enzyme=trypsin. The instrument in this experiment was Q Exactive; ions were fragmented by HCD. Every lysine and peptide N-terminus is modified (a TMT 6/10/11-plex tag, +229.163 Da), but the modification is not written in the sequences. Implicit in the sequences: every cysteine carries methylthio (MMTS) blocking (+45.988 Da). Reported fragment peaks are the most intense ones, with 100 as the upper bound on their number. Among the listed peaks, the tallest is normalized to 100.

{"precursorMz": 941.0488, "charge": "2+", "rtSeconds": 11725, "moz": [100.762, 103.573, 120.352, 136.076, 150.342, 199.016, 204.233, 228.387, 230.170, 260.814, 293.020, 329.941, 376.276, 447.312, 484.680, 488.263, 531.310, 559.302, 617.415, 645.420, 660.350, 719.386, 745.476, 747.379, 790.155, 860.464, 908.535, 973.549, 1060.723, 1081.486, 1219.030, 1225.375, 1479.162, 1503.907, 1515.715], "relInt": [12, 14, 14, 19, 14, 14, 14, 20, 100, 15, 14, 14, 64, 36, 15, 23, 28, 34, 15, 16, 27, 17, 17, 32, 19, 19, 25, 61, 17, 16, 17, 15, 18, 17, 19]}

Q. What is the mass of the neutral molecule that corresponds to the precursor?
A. First m/z − 1.00728, then × 2: 1880.083 Da.

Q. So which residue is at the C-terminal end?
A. Residue: lysine (K).

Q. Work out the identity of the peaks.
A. 376.276 y1, 447.312 y2, 617.415 y4, 745.476 y5, 908.535 y6, 488.263 b3, 559.302 b4, 660.350 b5, 747.379 b6, 860.464 b7, 973.549 b8, 531.310 a4, 719.386 a6, 136.076 Imm-Y, 230.170 whole tag

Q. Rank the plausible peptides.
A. GSNATSLLYQAVAK (prob. 99%)

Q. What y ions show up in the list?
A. y1, y2, y4, y5 and y6.

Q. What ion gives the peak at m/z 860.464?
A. The annotation at m/z 860.464 is b7, which stands for the first 7 residues (GSNATSL), charge 1+.

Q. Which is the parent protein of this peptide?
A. Cytochrome b-c1 complex subunit 2, mitochondrial (A0A5F9DAK0), residues 302 to 315; it is shared, with other genes numbering 2.

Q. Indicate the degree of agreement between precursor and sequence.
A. Theory gives m/z 941.0459; the error is then +3.0 ppm.